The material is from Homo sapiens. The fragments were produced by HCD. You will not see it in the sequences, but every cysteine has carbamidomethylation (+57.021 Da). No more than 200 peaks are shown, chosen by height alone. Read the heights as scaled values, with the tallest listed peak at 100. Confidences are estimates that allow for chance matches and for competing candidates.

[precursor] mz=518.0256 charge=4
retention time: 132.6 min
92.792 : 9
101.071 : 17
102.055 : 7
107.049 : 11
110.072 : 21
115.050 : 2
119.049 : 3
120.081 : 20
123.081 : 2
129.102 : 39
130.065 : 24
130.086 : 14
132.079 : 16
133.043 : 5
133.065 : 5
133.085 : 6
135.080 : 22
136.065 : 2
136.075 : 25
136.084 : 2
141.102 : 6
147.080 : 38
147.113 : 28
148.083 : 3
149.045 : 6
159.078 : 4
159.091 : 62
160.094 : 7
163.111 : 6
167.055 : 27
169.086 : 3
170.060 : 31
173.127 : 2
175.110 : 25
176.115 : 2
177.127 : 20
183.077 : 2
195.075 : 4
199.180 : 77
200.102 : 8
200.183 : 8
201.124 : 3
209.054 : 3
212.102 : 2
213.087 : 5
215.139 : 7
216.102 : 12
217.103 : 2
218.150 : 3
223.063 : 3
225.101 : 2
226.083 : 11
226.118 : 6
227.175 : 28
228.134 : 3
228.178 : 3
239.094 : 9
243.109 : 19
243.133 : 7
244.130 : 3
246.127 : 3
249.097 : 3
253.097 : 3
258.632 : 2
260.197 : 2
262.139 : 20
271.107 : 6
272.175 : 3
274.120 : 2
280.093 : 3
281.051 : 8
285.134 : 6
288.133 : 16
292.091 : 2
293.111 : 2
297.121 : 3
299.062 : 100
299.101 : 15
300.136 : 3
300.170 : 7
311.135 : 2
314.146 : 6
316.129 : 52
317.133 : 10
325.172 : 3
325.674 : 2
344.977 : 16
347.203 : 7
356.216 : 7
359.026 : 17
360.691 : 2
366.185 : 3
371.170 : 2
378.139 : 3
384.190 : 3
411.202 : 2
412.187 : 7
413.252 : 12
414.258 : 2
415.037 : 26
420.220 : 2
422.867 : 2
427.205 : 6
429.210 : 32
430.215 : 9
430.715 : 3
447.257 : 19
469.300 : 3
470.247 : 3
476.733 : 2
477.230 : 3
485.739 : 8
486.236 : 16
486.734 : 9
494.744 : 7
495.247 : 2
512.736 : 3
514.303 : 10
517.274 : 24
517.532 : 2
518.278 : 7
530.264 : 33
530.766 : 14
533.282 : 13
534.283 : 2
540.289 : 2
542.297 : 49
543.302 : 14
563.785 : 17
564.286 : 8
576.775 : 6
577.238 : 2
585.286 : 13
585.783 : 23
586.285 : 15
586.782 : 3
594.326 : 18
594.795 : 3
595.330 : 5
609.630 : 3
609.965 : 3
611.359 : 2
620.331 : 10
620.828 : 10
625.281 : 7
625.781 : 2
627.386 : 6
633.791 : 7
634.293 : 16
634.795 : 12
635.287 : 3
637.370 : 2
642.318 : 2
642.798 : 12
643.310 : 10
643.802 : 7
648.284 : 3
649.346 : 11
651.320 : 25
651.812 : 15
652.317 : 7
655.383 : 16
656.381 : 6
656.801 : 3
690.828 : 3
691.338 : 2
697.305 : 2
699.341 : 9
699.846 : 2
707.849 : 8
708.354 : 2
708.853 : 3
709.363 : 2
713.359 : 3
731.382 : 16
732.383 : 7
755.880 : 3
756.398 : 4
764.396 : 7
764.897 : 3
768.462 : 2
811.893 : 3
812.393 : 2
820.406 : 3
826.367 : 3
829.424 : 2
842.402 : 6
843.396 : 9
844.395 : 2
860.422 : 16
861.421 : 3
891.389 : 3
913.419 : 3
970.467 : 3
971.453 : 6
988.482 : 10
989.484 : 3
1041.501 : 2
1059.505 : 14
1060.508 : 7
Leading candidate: LIWELLNQAQEHFGKDK
Chance of being right: 0.99
Also possible: n/a
Elemental formula: C95H145N25O27 | Theoretical neutral mass: 2068.0742 Da | Precursor error: -0.4 ppm | Organism: Homo sapiens | Measured neutral mass: 2068.073 Da | Residues whose order the peaks leave open: N7-Q8, G14-K15
Labelled peaks: 101.071 (immonium Q) | 102.055 (immonium E) | 110.072 (immonium H) | 120.081 (immonium F) | 129.102 (y1-18) | 130.086 (y1-17) | 147.113 (y1) | 159.091 (immonium W) | 160.094 (immonium W 13C) | 199.180 (a2) | 200.102 (int. QA) | 200.183 (a2 13C) | 215.139 (int. EL-28) | 227.175 (b2) | 228.134 (int. LN) | 228.178 (b2 13C) | 243.109 (int. NQ) | 243.133 (int. EL) | 244.130 (y2-18) | 262.139 (y2) | 272.175 (int. IW-28) | 285.134 (int. HF) | 288.133 (int. WE-28) | 300.170 (int. IW) | 314.146 (int. NQA) | 316.129 (int. WE) | 317.133 (int. WE 13C) | 356.216 (int. ELL) | 411.202 (int. IWE-18) | 413.252 (b3) | 414.258 (b3 13C) | 429.210 (int. IWE) | 430.215 (int. IWE 13C) | 447.257 (y4) | 470.247 (int. HFGK) | 485.739 (y8-18^2+) | 486.236 (y8-17^2+) | 486.734 (y8-17^2+ 13C) | 494.744 (y8^2+) | 495.247 (y8^2+ 13C) | 514.303 (a4) | 530.264 (y9^2+) | 530.766 (y9^2+ 13C) | 542.297 (b4) | 543.302 (b4 13C) | 585.286 (y10-18^2+) | 585.783 (y10-17^2+) | 586.285 (y10-17^2+ 13C) | 586.782 (y10-17^2+ 13C2) | 594.326 (y5) | 595.330 (y5 13C) | 627.386 (a5) | 637.370 (b5-18) | 642.318 (y11-18^2+) | 642.798 (y11-17^2+) | 651.320 (y11^2+) | 655.383 (b5) | 656.381 (b5 13C) | 699.341 (y12-17^2+) | 699.846 (y12-17^2+ 13C) | 707.849 (y12^2+) | 708.354 (y12^2+ 13C) | 708.853 (y12^2+ 13C2) | 731.382 (y6) | 732.383 (y6 13C) | 755.880 (y13-17^2+) | 764.396 (y13^2+) | 764.897 (y13^2+ 13C) | 768.462 (b6) | 820.406 (y14-17^2+) | 842.402 (y7-18) | 843.396 (y7-17) | 844.395 (y7-17 13C) | 860.422 (y7) | 861.421 (y7 13C) | 970.467 (y8-18) | 971.453 (y8-17) | 988.482 (y8) | 989.484 (y8 13C) | 1041.501 (y9-18) | 1059.505 (y9) | 1060.508 (y9 13C)